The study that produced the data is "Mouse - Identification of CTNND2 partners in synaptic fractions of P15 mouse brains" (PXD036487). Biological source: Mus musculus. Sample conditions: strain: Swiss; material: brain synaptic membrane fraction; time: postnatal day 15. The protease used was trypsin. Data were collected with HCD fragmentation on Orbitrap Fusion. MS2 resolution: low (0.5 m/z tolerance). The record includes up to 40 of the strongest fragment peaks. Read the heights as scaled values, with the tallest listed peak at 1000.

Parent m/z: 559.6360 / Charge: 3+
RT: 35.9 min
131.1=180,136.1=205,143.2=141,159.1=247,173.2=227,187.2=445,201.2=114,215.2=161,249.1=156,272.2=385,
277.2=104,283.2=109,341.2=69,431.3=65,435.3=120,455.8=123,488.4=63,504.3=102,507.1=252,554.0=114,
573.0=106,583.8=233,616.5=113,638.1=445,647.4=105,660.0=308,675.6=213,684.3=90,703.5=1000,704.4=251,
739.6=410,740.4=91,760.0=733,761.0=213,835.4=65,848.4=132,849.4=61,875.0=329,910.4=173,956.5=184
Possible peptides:
#1 SALSSSLRDLSEAGKR: 0.99
Calculated monoisotopic mass: 1675.8853 Da; Mass error: +0.5 ppm; Share of listed intensity explained: 40%; Backbone bonds with an ion: 8 of 15; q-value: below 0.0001; Protein: IQ motif and SEC7 domain-containing protein 1 (Iqsec1, Q8R0S2); Residues: 918-933; Precursor neutral mass: 1675.886 Da
Ion assignments:
y4: 431.3
y6: 647.4
y8: 875.0
y10²⁺: 573.0
y11²⁺: 616.5
y12²⁺: 660.0
y13²⁺: 703.5
b2: 159.1
b3: 272.2
b4-H2O: 341.2
y14²⁺ or y7: 760.0